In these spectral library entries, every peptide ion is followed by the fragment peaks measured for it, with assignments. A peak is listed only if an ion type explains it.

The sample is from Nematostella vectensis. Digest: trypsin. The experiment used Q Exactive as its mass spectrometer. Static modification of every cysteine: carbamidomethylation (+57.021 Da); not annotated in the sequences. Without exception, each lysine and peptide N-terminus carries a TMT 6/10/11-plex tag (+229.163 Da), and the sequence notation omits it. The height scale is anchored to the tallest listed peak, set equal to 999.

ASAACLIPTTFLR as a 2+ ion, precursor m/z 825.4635
mz=120.080 int=125 (F immonium)
mz=158.092 int=105 (y1-NH3+)
mz=175.118 int=705 (y1+)
mz=230.169 int=999 (cleaved tag)
mz=271.175 int=107 (y2-NH3+)
mz=273.211 int=316 (a1+)
mz=288.202 int=89 (y2+)
mz=301.205 int=474 (b1+)
mz=360.243 int=100 (a2+)
mz=388.237 int=340 (b2+)
mz=431.280 int=122 (a3+)
mz=435.269 int=70 (y3+)
mz=447.223 int=98 (internal-PTTF)
mz=459.274 int=310 (b3+)
mz=530.311 int=257 (b4+)
mz=662.346 int=98 (a5+)
mz=690.340 int=548 (b5+)
mz=717.389 int=209 (y6-NH3+)
mz=734.416 int=592 (y6+)
mz=775.428 int=133 (a6+)
mz=803.424 int=796 (b6+)
mz=847.498 int=161 (y7+)
mz=888.513 int=92 (a7+)
mz=916.506 int=768 (b7+)
mz=960.582 int=134 (y8+)
mz=1120.611 int=220 (y9+)
mz=1191.649 int=255 (y10+)
mz=1262.685 int=217 (y11+)
mz=1349.717 int=415 (y12+)
Assignment confidence: 0.99

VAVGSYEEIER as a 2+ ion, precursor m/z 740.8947
mz=102.055 int=163 (E immonium)
mz=112.087 int=73 (R-NH3 immonium)
mz=136.075 int=206 (Y immonium)
mz=158.092 int=94 (y1-NH3+)
mz=175.118 int=845 (y1+)
mz=230.169 int=999 (cleaved tag)
mz=259.091 int=73 (internal-EE)
mz=287.134 int=82 (y2-NH3+)
mz=301.242 int=434 (a1+)
mz=329.237 int=502 (b1+)
mz=372.279 int=79 (a2+)
mz=400.274 int=444 (b2+)
mz=417.244 int=174 (y3+)
mz=471.348 int=62 (a3+)
mz=499.341 int=216 (b3+)
mz=546.286 int=158 (y4+)
mz=556.362 int=83 (b4+)
mz=625.383 int=64 (b5-H2O+)
mz=643.393 int=144 (b5+)
mz=731.888 int=76 (parent-H2O++)
mz=806.456 int=150 (b6+)
mz=935.497 int=260 (b7+)
mz=982.444 int=293 (y8+)
mz=1046.524 int=74 (b8-H2O+)
mz=1064.542 int=391 (b8+)
mz=1081.511 int=238 (y9+)
mz=1152.548 int=623 (y10+)
mz=1177.626 int=83 (b9+)
Assignment confidence: 0.99

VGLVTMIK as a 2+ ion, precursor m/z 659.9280
mz=230.169 int=999 (cleaved tag)
mz=301.242 int=222 (a1+)
mz=329.237 int=191 (b1+)
mz=376.274 int=452 (y1+)
mz=386.258 int=179 (b2+)
mz=471.347 int=103 (a3+)
mz=489.357 int=143 (y2+)
mz=499.342 int=294 (b3+)
mz=598.410 int=199 (b4+)
mz=620.396 int=109 (y3+)
mz=699.457 int=137 (b5+)
mz=721.444 int=303 (y4+)
mz=820.511 int=106 (y5+)
mz=830.495 int=167 (b6+)
mz=943.581 int=112 (b7+)
mz=990.617 int=237 (y7+)
Assignment confidence: 0.99

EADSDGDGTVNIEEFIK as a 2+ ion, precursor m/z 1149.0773
mz=230.169 int=907 (cleaved tag)
mz=331.216 int=149 (a1+)
mz=359.211 int=358 (b1+)
mz=376.274 int=999 (y1+)
mz=430.247 int=163 (b2+)
mz=489.357 int=362 (y2+)
mz=545.274 int=653 (b3+)
mz=632.304 int=71 (b4+)
mz=636.425 int=351 (y3+)
mz=747.332 int=549 (b5+)
mz=765.465 int=169 (y4+)
mz=894.508 int=188 (y5+)
mz=919.379 int=549 (b7+)
mz=976.401 int=71 (b8+)
mz=1007.592 int=71 (y6+)
mz=1059.440 int=99 (b9-H2O+)
mz=1077.449 int=133 (b9+)
mz=1121.636 int=110 (y7+)
mz=1158.506 int=79 (b10-H2O+)
mz=1176.514 int=110 (b10+)
mz=1290.556 int=127 (b11+)
mz=1378.769 int=144 (y10+)
mz=1403.638 int=93 (b12+)
mz=1550.818 int=108 (y12+)
Assignment confidence: 0.99